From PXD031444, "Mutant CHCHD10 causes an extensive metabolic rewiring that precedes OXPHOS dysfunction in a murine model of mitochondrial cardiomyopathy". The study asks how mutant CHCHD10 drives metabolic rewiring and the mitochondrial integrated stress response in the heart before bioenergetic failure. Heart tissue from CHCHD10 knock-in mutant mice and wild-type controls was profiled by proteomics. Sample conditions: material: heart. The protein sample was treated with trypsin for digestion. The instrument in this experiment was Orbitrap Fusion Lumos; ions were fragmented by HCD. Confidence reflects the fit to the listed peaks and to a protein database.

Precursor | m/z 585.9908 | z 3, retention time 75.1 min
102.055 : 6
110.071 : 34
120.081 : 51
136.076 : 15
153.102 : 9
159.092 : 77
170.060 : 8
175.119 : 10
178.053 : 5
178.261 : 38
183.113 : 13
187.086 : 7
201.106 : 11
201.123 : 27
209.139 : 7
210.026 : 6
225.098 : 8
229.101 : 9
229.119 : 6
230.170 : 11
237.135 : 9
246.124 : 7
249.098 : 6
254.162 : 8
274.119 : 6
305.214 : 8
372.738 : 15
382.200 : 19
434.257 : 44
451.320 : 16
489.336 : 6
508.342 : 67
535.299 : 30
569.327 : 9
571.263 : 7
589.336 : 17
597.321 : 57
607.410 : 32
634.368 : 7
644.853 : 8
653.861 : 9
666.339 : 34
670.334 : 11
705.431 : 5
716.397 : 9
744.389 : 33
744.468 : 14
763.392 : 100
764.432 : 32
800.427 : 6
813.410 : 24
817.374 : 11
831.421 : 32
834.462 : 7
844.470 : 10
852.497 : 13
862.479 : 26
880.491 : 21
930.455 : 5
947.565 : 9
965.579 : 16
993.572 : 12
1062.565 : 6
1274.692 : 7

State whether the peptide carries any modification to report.
None to report.

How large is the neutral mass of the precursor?
The m/z less the proton mass (1.00728), all multiplied by 3, is 1754.951 Da.

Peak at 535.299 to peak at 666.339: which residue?
The spacing comes out at 131.040. That corresponds to methionine (M), residue mass 131.040.

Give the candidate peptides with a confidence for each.
EVPRPLSTLPMFNVR
Chance of being right: 99%

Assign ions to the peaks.
a1 at 102.055 | imm F at 120.081 | y1 at 175.119 | a2 at 201.123 | b2 at 229.119 | y6++ at 382.200 | y4 at 535.299 | y5 at 666.339 | y6 at 763.392 | y13++ at 764.432 | a8 at 852.497 | b8-H2O at 862.479 | b8 at 880.491 | a9 at 965.579 | b9 at 993.572 | y11 at 1274.692

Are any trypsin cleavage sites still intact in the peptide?
None were missed.

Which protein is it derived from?
Alpha-sarcoglycan (Sgca, P82350), residues 352 to 366.